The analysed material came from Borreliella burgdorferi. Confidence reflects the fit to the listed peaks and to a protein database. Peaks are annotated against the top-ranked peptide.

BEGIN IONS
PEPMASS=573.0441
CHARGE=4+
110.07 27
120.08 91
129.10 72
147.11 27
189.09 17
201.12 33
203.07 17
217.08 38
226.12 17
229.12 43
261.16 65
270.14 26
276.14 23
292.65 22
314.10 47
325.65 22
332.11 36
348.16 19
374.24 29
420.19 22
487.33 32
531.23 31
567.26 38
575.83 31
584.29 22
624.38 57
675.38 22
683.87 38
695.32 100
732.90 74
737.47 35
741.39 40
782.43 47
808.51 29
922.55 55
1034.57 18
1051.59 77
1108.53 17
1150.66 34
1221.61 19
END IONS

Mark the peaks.
147.11: y1 +K
261.16: y2 +N
374.24: y3 +I
487.33: y4 +L
624.38: y5 +H
737.47: y6 +L
808.51: y7 +A
922.55: y8 +N
1051.59: y9 +E
1150.66: y10 +V
575.83: y10 2+
683.87: y12 2+ +SE
741.39: y13 2+ +D
276.14: b2 +M[Oxidation]K
420.19: b4 +SG
567.26: b5 +F
695.32: b6 +Q
348.16: b6 2+
129.10: y1-H2O
1034.57: y9-NH3
189.09: int. SE-CO
201.12: int. ID-CO
203.07: int. DS
217.08: int. SE
229.12: int. ID
314.10: int. DSE-H2O
332.11: int. DSE
110.07: imm H
120.08: imm F

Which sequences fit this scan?
M[Oxidation]KSGFQIDSEVENALHLINK
Est. probability: 99%
Alternative assignments: nothing close

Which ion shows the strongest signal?
The identity of the m/z 695.32 peak is b6: the first 6 residues (MKSGFQ), charge 1+.

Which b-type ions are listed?
b2, b4, b5 and b6.

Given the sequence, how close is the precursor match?
Theoretical m/z = 573.0440, thus error = +0.1 ppm.

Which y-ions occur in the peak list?
y1, y2, y3, y4, y5, y6, y7, y8, y9, y10, y12 and y13.